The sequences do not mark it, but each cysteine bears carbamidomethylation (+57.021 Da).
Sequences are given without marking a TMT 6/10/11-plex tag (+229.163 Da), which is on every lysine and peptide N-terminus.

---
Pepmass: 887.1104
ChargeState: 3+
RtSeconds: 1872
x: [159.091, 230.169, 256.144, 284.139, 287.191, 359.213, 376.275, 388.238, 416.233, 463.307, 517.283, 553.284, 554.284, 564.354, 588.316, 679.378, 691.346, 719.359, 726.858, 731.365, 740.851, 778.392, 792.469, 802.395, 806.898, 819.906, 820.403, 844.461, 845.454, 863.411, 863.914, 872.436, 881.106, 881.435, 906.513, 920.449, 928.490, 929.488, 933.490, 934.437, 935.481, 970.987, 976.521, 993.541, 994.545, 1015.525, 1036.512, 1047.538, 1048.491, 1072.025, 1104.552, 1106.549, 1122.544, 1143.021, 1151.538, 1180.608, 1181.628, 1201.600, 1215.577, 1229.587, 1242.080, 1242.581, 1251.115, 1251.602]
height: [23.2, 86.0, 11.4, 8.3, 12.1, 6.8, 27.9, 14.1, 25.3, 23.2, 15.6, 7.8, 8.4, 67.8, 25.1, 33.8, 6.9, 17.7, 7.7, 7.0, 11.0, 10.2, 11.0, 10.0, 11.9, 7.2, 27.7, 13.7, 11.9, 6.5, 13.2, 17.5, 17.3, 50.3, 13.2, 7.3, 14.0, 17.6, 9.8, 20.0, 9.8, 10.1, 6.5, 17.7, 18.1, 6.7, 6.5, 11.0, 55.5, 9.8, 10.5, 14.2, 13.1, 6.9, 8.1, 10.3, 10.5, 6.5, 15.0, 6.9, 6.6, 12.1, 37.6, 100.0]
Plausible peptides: unidentified
Precursor neutral mass: 2658.309 Da

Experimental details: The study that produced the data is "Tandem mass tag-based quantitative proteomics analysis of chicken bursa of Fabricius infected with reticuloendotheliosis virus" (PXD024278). The sample comes from Gallus gallus. Sample details: strain: specific-pathogen-free chicken; material: bursa of Fabricius; fraction: 5. Digestion of the proteins employed trypsin. Instrument: Q Exactive Plus; fragmentation: HCD.